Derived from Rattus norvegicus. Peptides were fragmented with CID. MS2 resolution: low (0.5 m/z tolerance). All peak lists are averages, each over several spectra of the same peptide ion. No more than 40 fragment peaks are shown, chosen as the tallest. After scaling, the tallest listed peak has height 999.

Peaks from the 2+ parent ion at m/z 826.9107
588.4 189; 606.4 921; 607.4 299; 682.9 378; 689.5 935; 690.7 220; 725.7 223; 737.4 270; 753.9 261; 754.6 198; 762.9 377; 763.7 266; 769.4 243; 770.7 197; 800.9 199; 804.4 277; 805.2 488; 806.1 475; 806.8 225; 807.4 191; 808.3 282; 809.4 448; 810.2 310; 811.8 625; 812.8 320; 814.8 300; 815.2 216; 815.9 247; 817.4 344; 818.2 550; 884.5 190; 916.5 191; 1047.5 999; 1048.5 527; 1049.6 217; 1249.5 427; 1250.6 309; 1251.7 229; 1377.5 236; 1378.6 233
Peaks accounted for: 737.4 [y7], 884.5 [y8 +F], 1047.5 [y9 +Y], 1249.5 [y11 +SD], 689.5 [y12^2 +K], 769.4 [b6], 916.5 [b7 +F], 588.4 [b5-H2O or y6-H2O], 606.4 [y6 or b5], 818.2 [prec-H2O^2], 1048.5 [y9 iso1], 1250.6 [y11 iso1]
What it could be:
- FKKSDYFMPFSAGK [almost certain, 99%]
Matched intensity: 41%